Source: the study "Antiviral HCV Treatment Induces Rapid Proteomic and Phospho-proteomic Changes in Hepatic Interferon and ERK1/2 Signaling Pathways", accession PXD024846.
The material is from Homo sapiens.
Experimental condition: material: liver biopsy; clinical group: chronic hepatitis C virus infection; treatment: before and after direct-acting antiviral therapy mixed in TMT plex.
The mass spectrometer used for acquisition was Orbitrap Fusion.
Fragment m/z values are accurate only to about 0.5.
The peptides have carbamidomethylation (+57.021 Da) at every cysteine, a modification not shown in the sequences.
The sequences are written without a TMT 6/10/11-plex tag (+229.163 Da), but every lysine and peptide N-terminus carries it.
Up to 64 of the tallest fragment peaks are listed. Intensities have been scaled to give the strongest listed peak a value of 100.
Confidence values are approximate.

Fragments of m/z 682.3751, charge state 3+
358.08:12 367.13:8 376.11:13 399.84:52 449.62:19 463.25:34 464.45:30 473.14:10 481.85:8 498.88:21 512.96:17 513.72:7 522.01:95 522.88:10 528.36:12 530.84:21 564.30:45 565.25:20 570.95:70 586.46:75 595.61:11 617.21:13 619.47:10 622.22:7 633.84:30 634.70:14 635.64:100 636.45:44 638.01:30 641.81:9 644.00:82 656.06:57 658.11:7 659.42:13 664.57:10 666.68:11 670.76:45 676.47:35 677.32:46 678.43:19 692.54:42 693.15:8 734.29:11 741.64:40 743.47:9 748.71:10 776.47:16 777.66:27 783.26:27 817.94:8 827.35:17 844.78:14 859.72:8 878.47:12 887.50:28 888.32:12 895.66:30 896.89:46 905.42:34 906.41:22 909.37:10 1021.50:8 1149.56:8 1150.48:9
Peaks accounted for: {"376.11": "y1", "399.84": "b3-H3PO4++", "463.25": "y2", "522.01": "b5-H3PO4++", "564.30": "y3", "565.25": "y3 M+1", "570.95": "b5++", "586.46": "b6-H3PO4++", "635.64": "b6++ or b7-H3PO4++", "659.42": "y4-H2O", "676.47": "p-H2O+++", "677.32": "y4", "678.43": "y4 M+1", "692.54": "b8-H3PO4++", "741.64": "b8++", "776.47": "y5", "844.78": "y10++", "878.47": "b3-H2O", "905.42": "y6", "906.41": "y6 M+1", "1149.56": "y8"}
Potential peptides:
#1 QKT[+79.9663]EDEVLTSK (99%)
Mods: phosphorylation on T3; Calculated monoisotopic mass: 2044.1062 Da; Error: -1.3 ppm; Matched intensity: 49%; From protein: Telomerase RNA component interacting RNase (TRIR, Q9BQ61); Protein's organism: Homo sapiens; Measured neutral mass: 2044.103 Da; Residues whose order the peaks leave open: K2-T3, E4-D5